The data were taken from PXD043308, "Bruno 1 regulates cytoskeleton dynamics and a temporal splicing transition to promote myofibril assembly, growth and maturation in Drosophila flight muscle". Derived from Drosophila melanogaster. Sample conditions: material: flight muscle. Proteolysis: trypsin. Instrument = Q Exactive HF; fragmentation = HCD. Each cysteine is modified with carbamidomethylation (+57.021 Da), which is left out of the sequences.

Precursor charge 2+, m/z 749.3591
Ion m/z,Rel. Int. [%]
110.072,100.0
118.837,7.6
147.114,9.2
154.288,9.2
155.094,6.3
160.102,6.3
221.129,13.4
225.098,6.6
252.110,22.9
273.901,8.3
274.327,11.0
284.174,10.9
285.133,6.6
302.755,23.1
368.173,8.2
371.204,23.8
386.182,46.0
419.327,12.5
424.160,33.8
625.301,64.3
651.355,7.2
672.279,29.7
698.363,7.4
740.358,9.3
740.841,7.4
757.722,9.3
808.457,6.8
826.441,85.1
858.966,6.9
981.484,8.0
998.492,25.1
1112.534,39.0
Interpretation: TFHNGDPASTVSHK [high, 99%]
Modified residues: none | Calculated monoisotopic mass: 1496.7008 Da | Precursor error: +1.9 ppm | Share of listed intensity explained: 81% | Backbone bonds with an ion: 7 of 13 | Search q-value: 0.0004 | Protein: FXNA-like protease (CG9416-PA, Q8MT48) | Position in protein: 646-659 | Organism: Drosophila melanogaster
Explained peaks: [(110.07, "Imm-H"), (147.11, "y1"), (221.13, "a2"), (225.10, "int. SH"), (252.11, "int. HN"), (284.17, "y2"), (285.13, "int. FH"), (368.17, "b3-18"), (371.20, "y3"), (386.18, "b3"), (424.16, "int. HNGD"), (625.30, "y12^2+"), (672.28, "b6"), (740.36, "p-18^2+"), (740.84, "p-17^2+"), (826.44, "y8"), (998.49, "y10"), (1112.53, "y11")]